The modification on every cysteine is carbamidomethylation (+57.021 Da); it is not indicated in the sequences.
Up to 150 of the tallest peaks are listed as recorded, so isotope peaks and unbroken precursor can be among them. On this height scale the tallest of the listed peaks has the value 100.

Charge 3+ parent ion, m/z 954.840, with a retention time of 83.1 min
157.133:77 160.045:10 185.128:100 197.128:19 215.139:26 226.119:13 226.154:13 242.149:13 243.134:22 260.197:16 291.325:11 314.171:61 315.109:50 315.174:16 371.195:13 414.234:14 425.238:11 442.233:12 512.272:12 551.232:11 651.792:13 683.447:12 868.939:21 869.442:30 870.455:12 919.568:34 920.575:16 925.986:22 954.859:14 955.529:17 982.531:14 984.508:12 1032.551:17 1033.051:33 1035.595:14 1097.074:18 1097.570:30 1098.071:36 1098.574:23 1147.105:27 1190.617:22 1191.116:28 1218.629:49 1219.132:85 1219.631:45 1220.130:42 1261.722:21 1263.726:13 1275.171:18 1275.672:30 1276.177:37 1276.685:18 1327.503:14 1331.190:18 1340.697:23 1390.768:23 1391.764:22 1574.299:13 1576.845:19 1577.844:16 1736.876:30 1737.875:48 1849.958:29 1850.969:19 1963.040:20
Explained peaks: y2 at 260.197; y7 at 919.568; y10 at 1261.722; y11 at 1390.768; y12 at 1576.845; y13 at 1736.876; y13 2+ at 868.939; y14 at 1849.958; y15 at 1963.040; y16 2+ at 1032.551; y17 2+ at 1097.074; y20 2+ at 1218.629; y21 2+ at 1275.171; b2 at 185.128; b3 at 314.171; y22-NH3 2+ at 1331.190; a2 at 157.133; internal TL-H2O at 197.128; internal TL at 215.139; internal IQ at 242.149; internal LE at 243.134; b3 iso1 at 315.174; y13 2+ iso1 at 869.442; y7 iso1 at 920.575; y16 2+ iso1 at 1033.051; y17 2+ iso1 at 1097.570; y17 2+ iso2 at 1098.071; y17 2+ iso3 at 1098.574; y20 2+ iso1 at 1219.132; y20 2+ iso2 at 1219.631; y20 2+ iso3 at 1220.130; y21 2+ iso1 at 1275.672; y21 2+ iso2 at 1276.177; y21 2+ iso3 at 1276.685; y11 iso1 at 1391.764; y12 iso1 at 1577.844; y13 iso1 at 1737.875; y14 iso1 at 1850.969
Proposed peptides:
1) ALELGSVETLICWENLDIQRYVLK - 99%
Modifications: only the fixed ones
Formula: C129H208N32O39S
Calculated monoisotopic mass: 2861.4997 Da
Share of listed intensity explained: 73%
Backbone bonds with an ion: 13 of 23
Protein: Eukaryotic peptide chain release factor subunit 1 (eRF1, Q9VPH7)
Precursor neutral mass: 2861.498 Da
Order not shown by the fragments: A1-L2, G5-V7, N15-D17, I18-V22, L23-K24

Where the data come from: Sample species: Drosophila melanogaster. The peptides result from digestion with trypsin. The instrument was Orbitrap Eclipse, and the fragmentation method was HCD.